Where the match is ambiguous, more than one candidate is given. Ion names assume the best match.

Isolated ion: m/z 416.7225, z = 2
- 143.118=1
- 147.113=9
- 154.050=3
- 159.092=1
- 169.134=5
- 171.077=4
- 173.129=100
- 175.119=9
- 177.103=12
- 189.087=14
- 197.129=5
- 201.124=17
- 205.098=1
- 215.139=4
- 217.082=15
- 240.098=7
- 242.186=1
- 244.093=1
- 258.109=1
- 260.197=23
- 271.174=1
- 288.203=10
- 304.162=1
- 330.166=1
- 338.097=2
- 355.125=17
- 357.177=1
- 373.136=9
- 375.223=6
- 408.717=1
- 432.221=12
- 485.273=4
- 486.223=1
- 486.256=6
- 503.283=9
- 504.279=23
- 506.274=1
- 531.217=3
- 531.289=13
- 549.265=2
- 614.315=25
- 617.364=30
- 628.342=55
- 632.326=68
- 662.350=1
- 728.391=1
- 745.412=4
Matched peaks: 147.113 = y1 +K | 260.197 = y2 +L | 375.223 = y3 +D | 503.283 = y4 +Q | 632.326 = y5 +E | 745.412 = y6 +L | 201.124 = b2 +SL | 330.166 = b3 +E | 242.186 = y2-H2O | 485.273 = y4-H2O | 486.256 = y4-NH3 | 614.315 = y5-H2O | 728.391 = y6-NH3 | 173.129 = a2 | 240.098 = int. EQ-H2O | 244.093 = int. QD | 258.109 = int. EQ | 355.125 = int. EQD-H2O | 357.177 = int. QDL | 373.136 = int. EQD | 486.223 = int. LEQD
Proposed peptide: SLEQDLK
Match confidence: confident, 99%
Modified residues: none | Molecular formula: C35H61N9O14 | Monoisotopic mass: 831.4338 Da | Precursor error: -4.0 ppm | Matched intensity: 57% | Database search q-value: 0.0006 | Observed mass: 831.430 Da | Order taken from the database: none

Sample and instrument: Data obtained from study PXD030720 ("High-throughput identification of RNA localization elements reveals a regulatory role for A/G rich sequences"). The biological material was derived from Mus musculus. Sample details: material: RNA pull-down eluate from differentiated neuronal cell lysate; extract: desthiobiotinylated RNA affinity purification. The peptides result from digestion with trypsin. Instrument for these spectra: Q Exactive HF. Multiply charged fragments may be listed at their singly charged m/z, since the data were charge-deconvoluted.